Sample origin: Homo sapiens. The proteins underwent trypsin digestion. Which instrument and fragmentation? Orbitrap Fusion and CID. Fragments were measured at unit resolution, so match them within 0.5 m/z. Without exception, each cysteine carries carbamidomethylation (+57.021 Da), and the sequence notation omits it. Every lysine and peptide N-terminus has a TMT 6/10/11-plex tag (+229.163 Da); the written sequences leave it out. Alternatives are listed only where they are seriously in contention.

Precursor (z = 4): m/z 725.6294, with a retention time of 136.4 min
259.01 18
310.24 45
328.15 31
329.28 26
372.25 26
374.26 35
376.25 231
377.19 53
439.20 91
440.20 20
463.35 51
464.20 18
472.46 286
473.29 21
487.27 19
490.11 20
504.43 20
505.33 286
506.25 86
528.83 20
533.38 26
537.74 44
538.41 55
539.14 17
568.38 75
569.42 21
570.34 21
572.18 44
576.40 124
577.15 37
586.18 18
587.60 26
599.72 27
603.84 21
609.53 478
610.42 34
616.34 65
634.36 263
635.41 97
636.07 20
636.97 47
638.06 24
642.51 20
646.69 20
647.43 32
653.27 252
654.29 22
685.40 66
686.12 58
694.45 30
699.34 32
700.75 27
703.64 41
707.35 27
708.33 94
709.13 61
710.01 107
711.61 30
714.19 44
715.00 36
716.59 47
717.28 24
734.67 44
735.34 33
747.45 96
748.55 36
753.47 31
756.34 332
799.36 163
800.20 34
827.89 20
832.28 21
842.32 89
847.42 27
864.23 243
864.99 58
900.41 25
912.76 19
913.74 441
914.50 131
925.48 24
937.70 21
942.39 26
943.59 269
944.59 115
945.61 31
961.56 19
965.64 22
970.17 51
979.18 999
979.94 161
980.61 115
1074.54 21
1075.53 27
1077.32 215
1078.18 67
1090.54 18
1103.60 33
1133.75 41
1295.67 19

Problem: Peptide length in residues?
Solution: Residue count: 20.

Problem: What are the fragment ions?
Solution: 376.25 -> y1 +K | 505.33 -> y2 +E | 634.36 -> y3 +E | 747.45 -> y4 +L | 943.59 -> y6 +PV | 472.46 -> y6 2+ | 1074.54 -> y7 +M | 799.36 -> b11 2+ | 864.23 -> b12 2+ +E | 913.74 -> b13 2+ +V | 979.18 -> b14 2+ +M | 1077.32 -> b16 2+ +PV | 1133.75 -> b17 2+ +L | 616.34 -> y3-H2O | 568.38 -> b3-H2O | 377.19 -> y1 isotope | 506.25 -> y2 isotope | 569.42 -> b3-H2O isotope | 635.41 -> y3 isotope | 748.55 -> y4 isotope | 944.59 -> y6 isotope

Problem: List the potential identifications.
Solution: VWAHYEEQPVEEVMPVLEEK (prob. 0.99)

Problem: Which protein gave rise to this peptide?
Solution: Staphylococcal nuclease domain-containing protein 1 (SND1, Q7KZF4), residues 657 to 676.

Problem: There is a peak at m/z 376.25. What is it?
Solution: m/z 376.25 is due to y1, that is, the last residue (K), charge 1+.

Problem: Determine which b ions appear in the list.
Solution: b11, b12, b13, b14, b16 and b17.

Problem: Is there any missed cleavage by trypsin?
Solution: There are none.